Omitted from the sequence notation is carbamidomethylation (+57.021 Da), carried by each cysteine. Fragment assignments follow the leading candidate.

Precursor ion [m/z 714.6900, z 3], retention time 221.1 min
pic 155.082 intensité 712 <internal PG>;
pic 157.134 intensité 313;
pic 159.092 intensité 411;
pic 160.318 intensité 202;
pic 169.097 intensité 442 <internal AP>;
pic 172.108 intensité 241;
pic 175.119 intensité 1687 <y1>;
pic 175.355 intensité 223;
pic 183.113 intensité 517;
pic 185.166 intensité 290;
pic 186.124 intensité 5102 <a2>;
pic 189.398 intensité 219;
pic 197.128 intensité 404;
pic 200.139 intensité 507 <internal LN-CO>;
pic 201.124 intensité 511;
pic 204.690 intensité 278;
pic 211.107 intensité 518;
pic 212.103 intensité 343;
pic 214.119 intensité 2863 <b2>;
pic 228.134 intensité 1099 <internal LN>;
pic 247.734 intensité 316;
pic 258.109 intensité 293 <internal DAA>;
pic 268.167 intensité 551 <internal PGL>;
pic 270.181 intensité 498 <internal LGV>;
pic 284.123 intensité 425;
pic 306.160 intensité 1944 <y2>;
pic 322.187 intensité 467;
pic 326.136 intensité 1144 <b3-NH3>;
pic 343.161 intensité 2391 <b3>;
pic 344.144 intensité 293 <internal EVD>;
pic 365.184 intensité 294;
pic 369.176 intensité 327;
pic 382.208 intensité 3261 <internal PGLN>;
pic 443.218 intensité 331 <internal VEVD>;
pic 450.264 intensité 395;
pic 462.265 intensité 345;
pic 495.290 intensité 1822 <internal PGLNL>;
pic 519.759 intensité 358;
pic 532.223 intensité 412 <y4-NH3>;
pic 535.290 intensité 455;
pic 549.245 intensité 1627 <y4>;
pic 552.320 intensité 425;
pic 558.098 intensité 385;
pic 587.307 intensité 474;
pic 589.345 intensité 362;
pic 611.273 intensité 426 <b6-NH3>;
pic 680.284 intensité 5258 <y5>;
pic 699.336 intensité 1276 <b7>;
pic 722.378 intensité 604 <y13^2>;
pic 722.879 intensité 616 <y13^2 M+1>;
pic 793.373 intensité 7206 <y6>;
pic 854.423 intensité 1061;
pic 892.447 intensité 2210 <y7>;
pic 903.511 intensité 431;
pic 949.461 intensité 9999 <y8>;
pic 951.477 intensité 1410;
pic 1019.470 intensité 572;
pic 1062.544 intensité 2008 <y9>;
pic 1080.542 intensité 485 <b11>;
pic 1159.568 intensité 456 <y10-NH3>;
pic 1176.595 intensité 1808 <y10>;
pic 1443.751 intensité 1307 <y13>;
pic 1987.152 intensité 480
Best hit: NVEVDAAPGLNLGVIMNEMR
Confidence in the match: 90%
Runners-up: nothing close
Modified residues: none | Error: -5.9 ppm | Matched intensity: 82% | Species: Homo sapiens | Observed mass: 2141.048 Da | Stretches of unproven order: N1-V2, V4-A7, P8-L10, N17-E18

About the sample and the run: The sample material stems from Homo sapiens. Experimental condition: material: colon mucosa biopsy (sigmoid); clinical group: ulcerative colitis (non-inflamed tissue); method: nanoLC C18, Q Exactive Plus, positive DDA, label-free. MS/MS fragmentation: HCD.